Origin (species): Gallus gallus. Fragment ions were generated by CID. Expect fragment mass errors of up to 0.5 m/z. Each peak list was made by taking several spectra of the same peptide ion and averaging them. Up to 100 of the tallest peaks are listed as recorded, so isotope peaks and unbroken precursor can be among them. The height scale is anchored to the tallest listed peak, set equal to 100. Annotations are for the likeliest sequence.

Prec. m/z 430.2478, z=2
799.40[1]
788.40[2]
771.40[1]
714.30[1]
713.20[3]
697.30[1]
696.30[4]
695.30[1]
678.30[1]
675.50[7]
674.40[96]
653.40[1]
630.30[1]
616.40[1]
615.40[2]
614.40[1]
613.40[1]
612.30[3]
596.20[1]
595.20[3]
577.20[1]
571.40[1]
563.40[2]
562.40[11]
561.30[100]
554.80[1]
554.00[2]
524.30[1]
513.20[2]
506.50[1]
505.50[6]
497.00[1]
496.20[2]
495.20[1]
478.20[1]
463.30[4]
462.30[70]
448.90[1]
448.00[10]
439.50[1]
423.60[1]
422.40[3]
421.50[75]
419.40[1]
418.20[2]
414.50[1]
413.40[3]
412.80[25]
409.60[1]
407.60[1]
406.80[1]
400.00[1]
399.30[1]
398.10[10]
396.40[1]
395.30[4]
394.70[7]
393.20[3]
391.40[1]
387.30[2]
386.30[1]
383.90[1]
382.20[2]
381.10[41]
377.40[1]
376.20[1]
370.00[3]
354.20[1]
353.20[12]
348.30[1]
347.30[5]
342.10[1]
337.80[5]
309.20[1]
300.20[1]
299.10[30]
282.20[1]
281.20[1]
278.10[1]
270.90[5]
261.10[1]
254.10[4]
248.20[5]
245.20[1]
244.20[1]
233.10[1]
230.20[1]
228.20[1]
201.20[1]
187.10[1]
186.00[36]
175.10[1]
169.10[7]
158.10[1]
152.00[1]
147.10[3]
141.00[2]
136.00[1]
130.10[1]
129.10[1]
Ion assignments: 147.10 (y_1), 169.10 (b_2-NH3), 186.00 (b_2), 248.20 (y_2), 299.10 (b_3), 337.80 (y_6^2+), 347.30 (y_3), 381.10 (b_4-NH3), 382.20 (b_4-NH3 isotope), 394.70 (y_7^2+), 398.10 (b_4), 399.30 (b_4 isotope), 421.50 (p-H2O^2+), 462.30 (y_4), 463.30 (y_4 isotope), 513.20 (b_5), 561.30 (y_5), 562.40 (y_5 isotope), 595.20 (b_6-NH3), 596.20 (b_6-NH3 isotope), 612.30 (b_6), 613.40 (b_6 isotope), 674.40 (y_6), 675.50 (y_6 isotope), 696.30 (b_7-NH3), 697.30 (b_7-NH3 isotope), 713.20 (b_7), 714.30 (b_7 isotope), 788.40 (y_7)
Possible sequences: {"ANLVDVTK": "99%"}
Species: Gallus gallus